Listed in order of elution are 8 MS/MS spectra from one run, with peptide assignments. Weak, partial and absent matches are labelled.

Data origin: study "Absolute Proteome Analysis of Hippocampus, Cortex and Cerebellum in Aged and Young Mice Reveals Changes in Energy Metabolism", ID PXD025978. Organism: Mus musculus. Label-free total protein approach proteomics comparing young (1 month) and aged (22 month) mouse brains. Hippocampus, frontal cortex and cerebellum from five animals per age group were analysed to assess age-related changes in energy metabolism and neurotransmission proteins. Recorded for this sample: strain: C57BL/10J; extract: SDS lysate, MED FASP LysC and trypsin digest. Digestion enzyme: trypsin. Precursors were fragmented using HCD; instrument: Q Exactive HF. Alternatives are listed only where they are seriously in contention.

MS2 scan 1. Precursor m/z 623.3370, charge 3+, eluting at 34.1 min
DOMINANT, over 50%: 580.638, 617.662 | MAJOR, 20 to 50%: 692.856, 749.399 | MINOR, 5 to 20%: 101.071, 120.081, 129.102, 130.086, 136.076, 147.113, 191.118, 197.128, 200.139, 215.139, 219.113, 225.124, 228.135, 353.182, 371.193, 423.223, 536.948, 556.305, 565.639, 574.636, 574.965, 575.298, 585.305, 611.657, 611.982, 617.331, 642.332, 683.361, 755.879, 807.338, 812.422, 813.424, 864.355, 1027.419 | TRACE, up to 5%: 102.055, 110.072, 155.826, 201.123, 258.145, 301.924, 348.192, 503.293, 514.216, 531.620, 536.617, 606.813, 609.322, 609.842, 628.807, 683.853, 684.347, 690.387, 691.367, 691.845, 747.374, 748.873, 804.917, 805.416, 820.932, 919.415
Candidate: ELQIMRKLDHCNIVR (confidence 30%)
Fragment annotation: 102.055 a1 | 110.072 immonium H | 215.139 a2 | 225.124 b2-H2O | 353.182 b3-H2O | 371.193 b3 | 617.331 parent-H2O+++ | 617.662 parent-NH3+++ | 683.853 y11-H2O++ | 684.347 b11++ | 692.856 y11++ | 749.399 y12++ | 804.917 y13-NH3++ | 805.416 y13-NH3++ isotope | 813.424 y13++

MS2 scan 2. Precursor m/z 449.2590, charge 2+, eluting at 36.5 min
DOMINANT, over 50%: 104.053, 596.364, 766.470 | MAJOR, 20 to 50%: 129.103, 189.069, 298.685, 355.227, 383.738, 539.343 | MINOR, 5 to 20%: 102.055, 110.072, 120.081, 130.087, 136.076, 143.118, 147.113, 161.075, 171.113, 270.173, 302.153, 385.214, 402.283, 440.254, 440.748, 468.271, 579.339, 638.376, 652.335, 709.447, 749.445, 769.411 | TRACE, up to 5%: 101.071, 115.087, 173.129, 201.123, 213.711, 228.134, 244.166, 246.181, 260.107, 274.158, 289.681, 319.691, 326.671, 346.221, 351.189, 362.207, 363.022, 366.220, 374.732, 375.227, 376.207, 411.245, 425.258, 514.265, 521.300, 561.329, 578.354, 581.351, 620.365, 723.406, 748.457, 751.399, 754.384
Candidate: no reliable match

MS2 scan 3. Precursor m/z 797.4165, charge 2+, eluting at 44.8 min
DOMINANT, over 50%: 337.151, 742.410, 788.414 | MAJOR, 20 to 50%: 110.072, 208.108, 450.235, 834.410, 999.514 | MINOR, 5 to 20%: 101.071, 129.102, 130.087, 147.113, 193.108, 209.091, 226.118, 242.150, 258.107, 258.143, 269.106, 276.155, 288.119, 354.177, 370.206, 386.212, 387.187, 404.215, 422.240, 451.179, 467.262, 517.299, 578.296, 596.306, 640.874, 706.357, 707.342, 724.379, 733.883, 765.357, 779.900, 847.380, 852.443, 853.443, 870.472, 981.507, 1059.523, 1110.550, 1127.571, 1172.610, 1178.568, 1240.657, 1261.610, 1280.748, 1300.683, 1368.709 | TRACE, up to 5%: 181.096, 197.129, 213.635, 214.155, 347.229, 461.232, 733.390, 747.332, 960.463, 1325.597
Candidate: no reliable match
A peptide near this m/z would explain some peaks: HMM[Oxidation]AFIEQEANEK/2 at m/z 797.36, with 147.113 y1 | 269.106 b2 | 276.155 y2 | 461.232 y4 | 747.332 b6 | 847.380 y7 | 960.463 y8 | 1178.568 y10 | 1325.597 y11

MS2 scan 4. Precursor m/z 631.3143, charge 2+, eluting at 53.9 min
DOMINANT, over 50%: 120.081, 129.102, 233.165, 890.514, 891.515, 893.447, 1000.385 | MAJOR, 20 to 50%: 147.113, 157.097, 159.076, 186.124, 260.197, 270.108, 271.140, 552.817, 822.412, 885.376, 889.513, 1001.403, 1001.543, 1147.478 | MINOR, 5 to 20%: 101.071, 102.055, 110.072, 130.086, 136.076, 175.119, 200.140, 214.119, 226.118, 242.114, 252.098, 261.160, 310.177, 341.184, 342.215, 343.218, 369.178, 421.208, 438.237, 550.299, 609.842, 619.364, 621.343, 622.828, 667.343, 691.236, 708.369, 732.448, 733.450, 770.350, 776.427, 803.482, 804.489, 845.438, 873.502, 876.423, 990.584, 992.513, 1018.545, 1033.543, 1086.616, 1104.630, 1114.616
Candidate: TGHTTPTQQYK (confidence 70%)
Fragment annotation: 101.071 immonium Q | 110.072 immonium H | 129.102 y1-H2O | 130.086 y1-NH3 | 136.076 immonium Y | 147.113 y1 | 159.076 b2 | 310.177 y2 | 421.208 y3-NH3 | 438.237 y3 | 667.343 y5

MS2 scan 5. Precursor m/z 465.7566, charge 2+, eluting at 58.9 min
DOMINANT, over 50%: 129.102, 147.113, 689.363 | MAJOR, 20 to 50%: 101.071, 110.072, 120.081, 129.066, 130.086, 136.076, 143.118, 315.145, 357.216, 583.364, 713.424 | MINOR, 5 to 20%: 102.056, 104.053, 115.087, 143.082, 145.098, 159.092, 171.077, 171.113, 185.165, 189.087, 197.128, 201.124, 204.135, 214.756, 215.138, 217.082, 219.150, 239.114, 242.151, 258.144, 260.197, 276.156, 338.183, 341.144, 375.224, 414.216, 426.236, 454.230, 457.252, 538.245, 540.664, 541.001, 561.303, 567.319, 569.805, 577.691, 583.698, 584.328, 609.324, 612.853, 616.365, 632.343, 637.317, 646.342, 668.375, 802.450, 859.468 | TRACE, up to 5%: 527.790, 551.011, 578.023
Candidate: unknown

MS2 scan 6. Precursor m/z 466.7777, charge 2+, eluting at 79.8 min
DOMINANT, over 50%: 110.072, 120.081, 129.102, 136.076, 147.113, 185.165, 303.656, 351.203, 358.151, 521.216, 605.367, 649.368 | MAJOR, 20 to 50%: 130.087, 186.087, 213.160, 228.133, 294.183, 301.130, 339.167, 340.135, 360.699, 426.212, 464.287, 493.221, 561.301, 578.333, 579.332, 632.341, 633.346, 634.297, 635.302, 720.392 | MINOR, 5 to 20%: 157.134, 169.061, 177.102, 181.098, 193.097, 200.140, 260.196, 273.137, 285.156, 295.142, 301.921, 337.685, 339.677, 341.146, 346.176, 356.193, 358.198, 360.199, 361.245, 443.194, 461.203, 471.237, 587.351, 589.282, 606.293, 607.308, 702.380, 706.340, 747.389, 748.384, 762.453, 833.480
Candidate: no confident match
A peptide near this m/z would explain some peaks: GYHYIIANLGFK/3 at m/z 465.92, with 147.113 y1 | 294.183 y2 | 351.203 y3 | 358.151 b3 | 464.287 y4 | 521.216 b4 | 578.333 y5 | 634.297 b5 | 649.368 y6 | 762.453 y7

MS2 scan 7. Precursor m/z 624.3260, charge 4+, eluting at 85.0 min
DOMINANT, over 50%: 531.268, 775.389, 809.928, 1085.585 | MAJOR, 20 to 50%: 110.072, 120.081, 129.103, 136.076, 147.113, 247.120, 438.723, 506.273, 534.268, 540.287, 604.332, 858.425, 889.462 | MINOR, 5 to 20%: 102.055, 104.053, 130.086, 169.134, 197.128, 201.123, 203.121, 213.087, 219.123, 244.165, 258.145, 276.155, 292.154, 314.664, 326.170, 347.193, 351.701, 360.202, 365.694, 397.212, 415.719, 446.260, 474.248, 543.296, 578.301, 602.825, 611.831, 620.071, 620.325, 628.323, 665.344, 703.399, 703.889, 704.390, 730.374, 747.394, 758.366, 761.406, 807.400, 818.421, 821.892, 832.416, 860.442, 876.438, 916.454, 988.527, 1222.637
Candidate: none found

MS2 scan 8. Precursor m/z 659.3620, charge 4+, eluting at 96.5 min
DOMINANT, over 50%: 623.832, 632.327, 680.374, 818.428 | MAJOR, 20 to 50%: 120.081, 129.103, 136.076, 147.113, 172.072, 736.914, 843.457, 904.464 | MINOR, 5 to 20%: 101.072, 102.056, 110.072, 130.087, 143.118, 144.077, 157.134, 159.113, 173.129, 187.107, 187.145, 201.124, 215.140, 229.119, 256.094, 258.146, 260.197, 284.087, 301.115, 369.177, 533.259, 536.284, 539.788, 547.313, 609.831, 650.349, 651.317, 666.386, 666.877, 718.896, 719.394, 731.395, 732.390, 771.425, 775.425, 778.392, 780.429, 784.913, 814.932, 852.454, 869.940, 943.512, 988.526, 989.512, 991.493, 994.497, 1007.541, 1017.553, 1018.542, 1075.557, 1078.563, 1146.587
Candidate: unassigned